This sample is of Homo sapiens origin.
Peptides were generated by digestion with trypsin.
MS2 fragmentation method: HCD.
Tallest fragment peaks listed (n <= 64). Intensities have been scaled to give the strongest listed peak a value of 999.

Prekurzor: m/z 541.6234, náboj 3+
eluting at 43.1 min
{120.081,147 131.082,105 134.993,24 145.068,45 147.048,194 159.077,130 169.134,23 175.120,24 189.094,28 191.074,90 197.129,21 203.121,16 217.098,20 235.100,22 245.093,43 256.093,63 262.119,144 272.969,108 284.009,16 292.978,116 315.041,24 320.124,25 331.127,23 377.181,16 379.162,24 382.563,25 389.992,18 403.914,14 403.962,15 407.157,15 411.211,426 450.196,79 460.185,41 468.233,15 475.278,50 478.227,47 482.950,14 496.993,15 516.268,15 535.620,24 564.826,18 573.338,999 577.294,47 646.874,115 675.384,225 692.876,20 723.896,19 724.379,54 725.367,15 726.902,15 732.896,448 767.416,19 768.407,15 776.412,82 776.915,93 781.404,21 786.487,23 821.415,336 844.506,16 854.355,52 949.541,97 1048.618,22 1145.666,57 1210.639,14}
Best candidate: ASDGFPVYQEKIIR
Certainty: very strong, 99%
Other possibilities: none close
Modifications: none | Elemental formula: C74H115N19O22 | Theoretical neutral mass: 1621.8464 Da | Mass error: +1.2 ppm | Backbone bonds with an ion: 9 of 13 | From protein: Ankyrin repeat and MYND domain-containing protein 2 (ANKMY2, Q8IV38) | Protein's organism: Homo sapiens | Precursor neutral mass: 1621.848 Da | Order taken from the database: Q9-I13
Peak identities: 120.081 = F immonium; 131.082 = a2; 159.077 = b2; 169.134 = PV-CO internal; 175.120 = y1; 197.129 = PV internal; 256.093 = b3-H2O; 320.124 = DGF internal; 331.127 = b4; 407.157 = SDGF internal; 460.185 = b5-H2O; 475.278 = y7++; 535.620 = precursor-H2O+++; 564.826 = y9-NH3++; 573.338 = y9++; 646.874 = y10++; 675.384 = y11++; 723.896 = y12-H2O++; 724.379 = y12-NH3++; 732.896 = y12++; 767.416 = y13-H2O++; 776.412 = y13++; 776.915 = y13++ iso1; 786.487 = y6; 949.541 = y7; 1048.618 = y8; 1145.666 = y9